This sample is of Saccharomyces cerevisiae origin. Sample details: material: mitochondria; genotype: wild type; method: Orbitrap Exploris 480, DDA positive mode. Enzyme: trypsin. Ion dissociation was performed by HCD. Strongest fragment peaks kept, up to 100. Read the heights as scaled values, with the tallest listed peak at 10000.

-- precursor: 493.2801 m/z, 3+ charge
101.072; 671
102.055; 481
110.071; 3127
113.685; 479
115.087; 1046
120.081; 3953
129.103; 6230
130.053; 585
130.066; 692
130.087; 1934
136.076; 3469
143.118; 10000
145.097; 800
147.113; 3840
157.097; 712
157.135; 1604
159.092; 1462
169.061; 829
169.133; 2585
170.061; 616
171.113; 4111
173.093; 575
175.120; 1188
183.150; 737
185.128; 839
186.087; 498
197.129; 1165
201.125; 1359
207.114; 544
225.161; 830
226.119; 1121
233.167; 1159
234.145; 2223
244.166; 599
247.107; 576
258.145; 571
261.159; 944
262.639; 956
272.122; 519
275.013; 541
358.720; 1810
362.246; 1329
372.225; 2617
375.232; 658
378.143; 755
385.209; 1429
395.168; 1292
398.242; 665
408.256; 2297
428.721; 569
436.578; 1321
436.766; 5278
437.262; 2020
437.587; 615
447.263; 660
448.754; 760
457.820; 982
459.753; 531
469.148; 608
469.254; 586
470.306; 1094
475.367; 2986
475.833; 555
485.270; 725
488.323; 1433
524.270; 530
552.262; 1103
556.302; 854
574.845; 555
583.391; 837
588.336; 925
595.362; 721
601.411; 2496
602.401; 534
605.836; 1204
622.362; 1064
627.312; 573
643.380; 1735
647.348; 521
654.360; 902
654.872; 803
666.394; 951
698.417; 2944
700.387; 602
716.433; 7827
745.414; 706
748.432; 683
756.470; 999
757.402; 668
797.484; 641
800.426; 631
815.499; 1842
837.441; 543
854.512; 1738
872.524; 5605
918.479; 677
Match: GIPVM(ox)AHIGLTPQK
Estimated confidence: very strong, 99%
Modifications: oxidation on M5; Monoisotopic mass: 1476.8123 Da; Intensity explained: 30%; Observed mass: 1476.818 Da; Residues the ladder does not order: G1-I2, M5-A6, G9-T11, P12-Q13
Explained peaks:
  101.072 imm Q
  110.071 imm H
  129.103 y1-H2O
  130.087 y1-NH3
  143.118 a2
  147.113 y1
  171.113 b2
  258.145 y2-NH3
  372.225 y3
  436.578 y12+++
  447.263 y8++
  552.262 int(PVM(ox)AH)
  556.302 y10++
  605.836 y11++
  622.362 y12-CH4SO++
  643.380 y6
  654.360 y12++
  756.470 y7